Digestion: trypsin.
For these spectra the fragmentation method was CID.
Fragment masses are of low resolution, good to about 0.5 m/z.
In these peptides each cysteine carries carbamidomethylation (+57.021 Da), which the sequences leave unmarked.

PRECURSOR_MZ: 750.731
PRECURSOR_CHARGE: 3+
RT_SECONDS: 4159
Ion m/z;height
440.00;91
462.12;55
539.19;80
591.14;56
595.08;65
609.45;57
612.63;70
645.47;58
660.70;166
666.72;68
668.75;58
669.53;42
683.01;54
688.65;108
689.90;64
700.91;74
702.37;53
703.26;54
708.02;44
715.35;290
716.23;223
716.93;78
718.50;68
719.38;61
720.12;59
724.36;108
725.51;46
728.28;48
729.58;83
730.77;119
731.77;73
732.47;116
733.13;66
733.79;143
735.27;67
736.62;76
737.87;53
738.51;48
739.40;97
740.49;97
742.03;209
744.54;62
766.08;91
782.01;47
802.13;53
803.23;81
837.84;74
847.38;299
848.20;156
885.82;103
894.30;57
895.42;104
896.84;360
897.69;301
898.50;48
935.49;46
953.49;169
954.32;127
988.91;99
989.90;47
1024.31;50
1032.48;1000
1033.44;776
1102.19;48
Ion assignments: 462.12 = y4 | 609.45 = y11 2+ | 766.08 = y14 2+ +VVD | 847.38 = y15 2+ +Y | 896.84 = y16 2+ +V | 953.49 = y17 2+ +I | 988.91 = y18 2+ +A | 1032.48 = y19 2+ +S | 724.36 = b14 2+ | 895.42 = b17 2+ +DNI | 539.19 = b6-H2O | 702.37 = b7-H2O
Peptide call: SVSAIVYVVDAADRDNISISR
How sure: 0.99
Chemical formula: C96H160N28O34 | Monoisotopic mass: 2249.1652 Da | Matched intensity: 32% | Cleavages seen: 9 of 20 | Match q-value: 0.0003 | Measured neutral mass: 2249.171 Da | Order not fixed by the main ion series: S1-V2, V8-D10, A11-R14, D15-I17, S18-R21